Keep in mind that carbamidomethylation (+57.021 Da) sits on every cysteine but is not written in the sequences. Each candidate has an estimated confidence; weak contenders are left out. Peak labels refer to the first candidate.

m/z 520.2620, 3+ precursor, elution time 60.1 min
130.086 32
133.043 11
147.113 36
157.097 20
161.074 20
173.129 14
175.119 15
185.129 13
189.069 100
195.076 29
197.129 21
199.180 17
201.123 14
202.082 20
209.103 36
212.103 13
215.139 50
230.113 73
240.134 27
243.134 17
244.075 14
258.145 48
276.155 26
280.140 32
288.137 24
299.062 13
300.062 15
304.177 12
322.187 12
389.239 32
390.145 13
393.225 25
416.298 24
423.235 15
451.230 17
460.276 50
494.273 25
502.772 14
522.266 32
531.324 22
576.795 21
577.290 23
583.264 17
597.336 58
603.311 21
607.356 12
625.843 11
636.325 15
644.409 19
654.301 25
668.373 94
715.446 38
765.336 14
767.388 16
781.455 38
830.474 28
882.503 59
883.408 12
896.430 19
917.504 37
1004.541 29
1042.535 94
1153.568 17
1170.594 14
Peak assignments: 147.11 y1 | 276.16 y2 | 389.24 y3 | 460.28 y4 | 597.34 y5 | 668.37 y6 | 781.46 y7 | 882.50 y8 | 1042.54 y9 | 1170.59 y10 | 636.33 y11 2+ | 189.07 b2 | 288.14 b3 | 130.09 y1-NH3 | 258.15 y2-H2O | 1153.57 y10-NH3 | 576.80 y10-H2O 2+ | 577.29 y10-NH3 2+ | 161.07 a2 | 157.10 internal-GV | 173.13 internal-VT-CO | 185.13 internal-IA | 197.13 internal-TI-H2O | 201.12 internal-VT | 209.10 internal-AH | 212.10 internal-TQ-H2O | 215.14 internal-TI | 230.11 internal-TQ | 243.13 internal-LE | 280.14 internal-AHA | 322.19 internal-IAH | 390.15 internal-TQC | 393.23 internal-IAHA | 423.24 internal-TIAH | 451.23 internal-HALE | 133.04 C(cam) immonium
Peptide call: MGVTQCTIAHALEK
Conf.: 99%
Modifications: only the fixed ones; Elemental formula: C65H111N19O21S2; Theoretical neutral mass: 1557.7643 Da; Error: -0.1 ppm; Taxon: Cajanus cajan; Neutral mass: 1557.764 Da

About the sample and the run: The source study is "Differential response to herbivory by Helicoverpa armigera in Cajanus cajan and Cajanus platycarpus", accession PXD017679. The analysed material came from Cajanus cajan. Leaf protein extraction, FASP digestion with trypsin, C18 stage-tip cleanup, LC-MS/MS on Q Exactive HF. Sample conditions: material: leaf. Enzyme: trypsin. Mass spectrometer: Q Exactive HF.